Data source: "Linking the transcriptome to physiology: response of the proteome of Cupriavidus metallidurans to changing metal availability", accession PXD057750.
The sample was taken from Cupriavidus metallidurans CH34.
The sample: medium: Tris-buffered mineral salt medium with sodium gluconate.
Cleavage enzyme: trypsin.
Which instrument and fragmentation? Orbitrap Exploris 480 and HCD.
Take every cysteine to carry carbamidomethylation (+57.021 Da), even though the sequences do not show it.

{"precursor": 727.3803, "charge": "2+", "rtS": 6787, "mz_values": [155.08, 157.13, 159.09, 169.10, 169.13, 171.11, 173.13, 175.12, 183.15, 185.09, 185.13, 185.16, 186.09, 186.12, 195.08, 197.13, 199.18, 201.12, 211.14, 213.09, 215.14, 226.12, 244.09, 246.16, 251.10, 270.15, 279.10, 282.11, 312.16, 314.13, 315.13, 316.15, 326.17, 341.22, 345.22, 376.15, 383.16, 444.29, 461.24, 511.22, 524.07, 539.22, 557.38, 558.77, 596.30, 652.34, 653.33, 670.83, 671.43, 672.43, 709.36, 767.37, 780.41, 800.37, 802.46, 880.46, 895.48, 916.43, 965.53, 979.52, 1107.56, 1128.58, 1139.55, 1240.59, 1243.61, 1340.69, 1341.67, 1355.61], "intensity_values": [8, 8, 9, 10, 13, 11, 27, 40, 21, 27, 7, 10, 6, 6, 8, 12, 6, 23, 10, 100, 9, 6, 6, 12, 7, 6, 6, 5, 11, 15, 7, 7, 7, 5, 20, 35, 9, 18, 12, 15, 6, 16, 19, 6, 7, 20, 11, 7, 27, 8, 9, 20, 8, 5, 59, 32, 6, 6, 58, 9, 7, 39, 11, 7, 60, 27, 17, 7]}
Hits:
#1 IPDYYMNLVAVR - very high, 99%
PTMs: none
Calculated monoisotopic mass: 1452.7435 Da
Share of listed intensity explained: 37%
Backbone bonds with an ion: 9 of 11
Protein: Lipoprotein (Rmet_4988, Q1LDC6)
Residues: 220-231
Order not fixed by the main ion series: M6-N7, A10-V11
Peak assignments: 175.12 y1, 183.15 a2, 211.14 b2, 326.17 b3, 345.22 y3, 376.15 internal-PDY, 444.29 y4, 539.22 internal-PDYY, 557.38 y5, 670.83 y11^2, 802.46 y7, 965.53 y8, 1128.58 y9, 1243.61 y10